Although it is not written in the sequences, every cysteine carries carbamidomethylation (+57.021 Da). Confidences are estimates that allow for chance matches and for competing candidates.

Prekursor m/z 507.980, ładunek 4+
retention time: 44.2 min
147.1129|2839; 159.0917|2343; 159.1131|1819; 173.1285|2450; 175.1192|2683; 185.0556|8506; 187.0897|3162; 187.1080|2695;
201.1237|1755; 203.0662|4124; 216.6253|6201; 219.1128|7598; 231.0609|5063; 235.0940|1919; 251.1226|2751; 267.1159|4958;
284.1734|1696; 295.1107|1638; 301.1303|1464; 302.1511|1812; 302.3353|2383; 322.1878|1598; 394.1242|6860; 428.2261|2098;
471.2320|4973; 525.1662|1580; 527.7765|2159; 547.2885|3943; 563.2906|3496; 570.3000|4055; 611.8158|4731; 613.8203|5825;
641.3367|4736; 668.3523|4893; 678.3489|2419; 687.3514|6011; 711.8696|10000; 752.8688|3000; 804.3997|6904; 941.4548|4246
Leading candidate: DDYMMFTALHYAAASGHK, 99%
Calculated mass: 2027.8870 Da | Explained intensity: 53% | Backbone bonds with an ion: 14 of 17 | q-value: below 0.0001 | Order taken from the database: S15-G16
Fragment ions: {"147.1129": "y1", "203.0662": "a2", "231.0609": "b2", "267.1159": "int(YM-CO)", "284.1734": "y2", "295.1107": "int(YM)", "301.1303": "int(HY)", "322.1878": "int(ALH)", "394.1242": "b3", "428.2261": "y4", "471.2320": "y9++", "525.1662": "b4", "527.7765": "y10++", "563.2906": "y11++", "570.3000": "y6", "613.8203": "y12++", "641.3367": "y7", "678.3489": "y13-H2O++", "687.3514": "y13++", "752.8688": "y14++", "804.3997": "y8", "941.4548": "y9"}

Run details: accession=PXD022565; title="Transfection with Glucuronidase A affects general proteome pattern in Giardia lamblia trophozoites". The sample derives from Giardia duodenalis assemblage B. Conditions of this sample: strain: WBC6; material: trophozoites; genotype: wild type (untransfected); medium: modified TYI-S-33. The peptides come from proteins digested with trypsin. Fragmentation: HCD; instrument: Q Exactive HF.